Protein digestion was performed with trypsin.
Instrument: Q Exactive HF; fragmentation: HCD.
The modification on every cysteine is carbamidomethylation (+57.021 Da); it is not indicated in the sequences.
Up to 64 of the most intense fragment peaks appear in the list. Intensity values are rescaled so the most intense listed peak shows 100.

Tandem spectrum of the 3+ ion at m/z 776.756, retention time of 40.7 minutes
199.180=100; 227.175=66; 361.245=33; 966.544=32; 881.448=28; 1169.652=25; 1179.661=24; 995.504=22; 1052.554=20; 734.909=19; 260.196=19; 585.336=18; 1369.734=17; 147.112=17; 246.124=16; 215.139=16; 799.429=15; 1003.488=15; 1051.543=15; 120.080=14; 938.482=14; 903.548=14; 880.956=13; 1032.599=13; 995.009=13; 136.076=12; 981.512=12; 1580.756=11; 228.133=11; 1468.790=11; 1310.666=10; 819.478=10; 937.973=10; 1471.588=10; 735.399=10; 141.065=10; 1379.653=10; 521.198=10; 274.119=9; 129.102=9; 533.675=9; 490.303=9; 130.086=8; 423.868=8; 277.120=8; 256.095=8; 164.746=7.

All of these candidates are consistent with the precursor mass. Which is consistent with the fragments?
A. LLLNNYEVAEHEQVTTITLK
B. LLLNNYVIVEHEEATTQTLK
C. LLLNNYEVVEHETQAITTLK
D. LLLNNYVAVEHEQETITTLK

A (LLLNNYEVAEHEQVTTITLK). Matched fragment ions of the b and y series: 16 for A, 9 for B, 12 for C and 9 for D.

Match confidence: almost certain, 99%
Annotated peaks:
y1-H2O 129.102
y1-NH3 130.086
Imm-Y 136.076
y1 147.112
a2 199.180
int(TI) 215.139
b2 227.175
int(LN) 228.133
y2 260.196
y3 361.245
int(NNYE) 521.198
y10 2+ 585.336
y13 2+ 734.909
y14 2+ 799.429
y15 2+ 880.956
y8 903.548
y16 2+ 937.973
y16 2+ 13C 938.482
y17 2+ 995.009
y17 2+ 13C 995.504
y9 1032.599
y18 2+ 1051.543
y10 1169.652
y12 1369.734
y13 1468.790